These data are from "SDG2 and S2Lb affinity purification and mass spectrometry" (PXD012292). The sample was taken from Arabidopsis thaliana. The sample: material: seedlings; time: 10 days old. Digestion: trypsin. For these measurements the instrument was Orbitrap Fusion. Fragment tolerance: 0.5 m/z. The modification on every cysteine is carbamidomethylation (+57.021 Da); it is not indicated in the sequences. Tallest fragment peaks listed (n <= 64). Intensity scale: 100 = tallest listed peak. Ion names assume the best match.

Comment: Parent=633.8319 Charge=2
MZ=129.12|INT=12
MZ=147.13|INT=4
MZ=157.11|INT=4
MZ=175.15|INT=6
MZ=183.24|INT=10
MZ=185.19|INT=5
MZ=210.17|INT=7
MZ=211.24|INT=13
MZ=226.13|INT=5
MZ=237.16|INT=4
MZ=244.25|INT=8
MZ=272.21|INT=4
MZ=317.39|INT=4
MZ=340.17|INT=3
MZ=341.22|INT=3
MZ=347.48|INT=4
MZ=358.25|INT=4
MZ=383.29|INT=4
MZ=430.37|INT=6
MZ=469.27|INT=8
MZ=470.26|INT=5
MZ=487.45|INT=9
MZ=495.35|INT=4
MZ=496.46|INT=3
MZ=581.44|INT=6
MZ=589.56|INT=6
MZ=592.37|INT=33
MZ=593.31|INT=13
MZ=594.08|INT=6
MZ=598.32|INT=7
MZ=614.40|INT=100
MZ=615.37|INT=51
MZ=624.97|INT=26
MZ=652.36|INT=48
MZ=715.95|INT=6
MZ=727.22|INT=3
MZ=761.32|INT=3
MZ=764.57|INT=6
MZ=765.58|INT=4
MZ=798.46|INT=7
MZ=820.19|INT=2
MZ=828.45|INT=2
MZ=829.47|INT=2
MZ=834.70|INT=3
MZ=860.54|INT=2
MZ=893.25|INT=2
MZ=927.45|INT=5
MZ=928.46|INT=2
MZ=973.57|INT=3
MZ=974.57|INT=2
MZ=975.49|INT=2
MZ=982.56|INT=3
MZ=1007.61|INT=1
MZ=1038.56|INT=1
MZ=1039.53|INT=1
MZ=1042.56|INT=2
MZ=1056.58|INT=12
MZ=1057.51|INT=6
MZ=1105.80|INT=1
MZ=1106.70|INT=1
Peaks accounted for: y1 +K = 147.13, y2 +P = 244.25, y8 = 927.45, y9 +E = 1056.58, b2 +[Delta:H(2)C(2)]-LA = 211.24, b3 +E = 340.17, b5 +EE = 598.32, b6 +E = 727.22, y1-H2O = 129.12, y2-H2O = 226.13, y6-NH3 = 652.36, y9-H2O = 1038.56, a2 = 183.24, parent-H2O 2+ = 624.97, y8 iso1 = 928.46, y9 iso1 = 1057.51
Suggested sequence: [Delta:H(2)C(2)]-LAEEEEAPKPK
Match probability: 80%